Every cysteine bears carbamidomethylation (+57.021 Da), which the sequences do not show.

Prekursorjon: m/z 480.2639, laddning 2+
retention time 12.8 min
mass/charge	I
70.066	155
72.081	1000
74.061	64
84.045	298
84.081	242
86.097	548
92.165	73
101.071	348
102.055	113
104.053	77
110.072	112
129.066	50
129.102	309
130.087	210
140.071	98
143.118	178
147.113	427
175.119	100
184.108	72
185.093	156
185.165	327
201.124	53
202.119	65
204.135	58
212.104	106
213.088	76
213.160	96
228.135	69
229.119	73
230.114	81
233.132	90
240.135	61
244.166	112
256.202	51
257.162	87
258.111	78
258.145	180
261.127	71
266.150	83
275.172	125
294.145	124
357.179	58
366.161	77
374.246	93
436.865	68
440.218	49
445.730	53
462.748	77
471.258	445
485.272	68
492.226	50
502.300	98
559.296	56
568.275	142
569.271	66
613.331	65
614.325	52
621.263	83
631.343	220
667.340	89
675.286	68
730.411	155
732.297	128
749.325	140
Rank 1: QTVEQVQK
Confidence in the match: very strong, 99%
Other candidates: none found
PTMs: none
Elemental formula: C40H70N12O15
Mass error: +5.1 ppm
Share of listed intensity explained: 59%
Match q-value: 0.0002
Protein match: PHD finger protein 24 (Phf24, Q80TL4)
Protein positions: 9-16
Species: Mus musculus
Neutral mass: 958.513 Da
Marked peaks: immonium V = 72.081, immonium T = 74.061, immonium E-H2O = 84.045, immonium K-NH3 = 84.081, a1 = 101.071, immonium E = 102.055, y1-H2O = 129.102, y1-NH3 = 130.087, y1 = 147.113, internal TV = 201.124, a2 = 202.119, b2-H2O = 212.104, b2-NH3 = 213.088, internal QV = 228.135, internal VE = 229.119, b2 = 230.114, y2-H2O = 257.162, internal EQ = 258.111, y2-NH3 = 258.145, y2 = 275.172, internal VEQ = 357.179, b4-H2O = 440.218, precursor-H2O^2+ = 471.258, y4-NH3 = 485.272, y4 = 502.300, b5-H2O = 568.275, y5-H2O = 613.331, y5 = 631.343, b6-H2O = 667.340, y6 = 730.411

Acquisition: Species of origin: Mus musculus. Conditions of this sample: material: brain tryptic digest; dose: 100 ng peptide injected. The peptides result from digestion with trypsin. Peptides were fragmented with HCD and the spectra were recorded on Q Exactive.